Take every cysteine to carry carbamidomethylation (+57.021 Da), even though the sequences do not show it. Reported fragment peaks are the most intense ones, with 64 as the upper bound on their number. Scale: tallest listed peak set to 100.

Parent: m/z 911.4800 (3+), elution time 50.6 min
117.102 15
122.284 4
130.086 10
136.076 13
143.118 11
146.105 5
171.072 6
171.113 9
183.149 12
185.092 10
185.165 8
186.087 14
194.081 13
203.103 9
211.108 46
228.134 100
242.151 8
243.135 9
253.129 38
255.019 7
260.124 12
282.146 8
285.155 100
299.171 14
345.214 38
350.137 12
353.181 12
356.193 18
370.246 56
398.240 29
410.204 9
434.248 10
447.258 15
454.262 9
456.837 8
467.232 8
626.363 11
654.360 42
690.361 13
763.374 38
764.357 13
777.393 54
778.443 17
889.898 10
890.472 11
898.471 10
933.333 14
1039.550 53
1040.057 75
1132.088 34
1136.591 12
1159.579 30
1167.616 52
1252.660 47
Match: VQGIAGQPFVVLNSGEKGGDSFGVQIK at M+1 (0.90)
Modified residues: none | Matched intensity: 61% | Backbone bonds with an ion: 7 of 26 | Source protein: Cingulin (CGN, Q9P2M7) | Position in protein: 57-83 | Organism: Homo sapiens
Identified fragments:
130.086,y(1)-NH3
143.118,int. GI-CO
171.113,int. GI
186.087,int. QG
211.108,b(2)-NH3
228.134,b(2)
242.151,int. QI
285.155,b(3)
299.171,int. QGI
350.137,int. DSF
370.246,y(3)-H2O
398.240,b(4)
467.232,y(9)-NH3^2
626.363,a(7)
654.360,b(7)
778.443,y(7)
898.471,b(9)
1039.550,y(20)^2
1040.057,y(20)^2+i
1132.088,y(22)^2
1167.616,y(23)^2
1252.660,y(25)^2

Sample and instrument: The biological source of the sample is Homo sapiens. Digestion of the proteins employed trypsin. Fragment ions were generated by HCD.